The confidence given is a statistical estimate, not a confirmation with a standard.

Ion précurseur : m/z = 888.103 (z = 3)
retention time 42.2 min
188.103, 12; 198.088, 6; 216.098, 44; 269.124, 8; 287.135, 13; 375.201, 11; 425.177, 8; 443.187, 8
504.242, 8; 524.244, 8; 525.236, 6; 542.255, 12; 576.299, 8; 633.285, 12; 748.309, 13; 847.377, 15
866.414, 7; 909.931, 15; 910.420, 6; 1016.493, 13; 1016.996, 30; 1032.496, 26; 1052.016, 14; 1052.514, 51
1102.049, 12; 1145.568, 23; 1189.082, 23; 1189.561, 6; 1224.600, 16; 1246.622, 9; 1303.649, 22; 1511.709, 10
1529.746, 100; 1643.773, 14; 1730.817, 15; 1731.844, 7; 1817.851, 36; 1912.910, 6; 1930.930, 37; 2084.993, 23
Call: NTASSVATLSSNPEGTLGKVDEEGGNK
ID confidence: 99%
Modified residues: none | Calculated monoisotopic mass: 2661.2729 Da | Matched intensity: 71% | Bonds covered: 17 of 26 | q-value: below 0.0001 | Taxon: Sordaria macrospora | Precursor neutral mass: 2661.287 Da | Order taken from the database: N1-T2, S4-V6, P13-E14, T16-L17, G18-K19, G24-K27
Peak identities:
y4 2+	188.103
b2-H2O	198.088
b2	216.098
b3-H2O	269.124
b3	287.135
y4	375.201
b5-H2O	443.187
y5	504.242
b6-H2O	542.255
y6	633.285
y7	748.309
y8	847.377
y20 2+	1016.493
y20 2+ isotope	1016.996
y10	1032.496
y21 2+	1052.016
y12	1246.622
y13	1303.649
y15	1529.746
y16	1643.773
y17	1730.817
y18	1817.851
y19-H2O	1912.910
y19	1930.930
y21-H2O	2084.993

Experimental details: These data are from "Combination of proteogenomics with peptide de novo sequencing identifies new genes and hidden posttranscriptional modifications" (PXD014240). Organism(s): Sordaria macrospora. Enzyme: trypsin.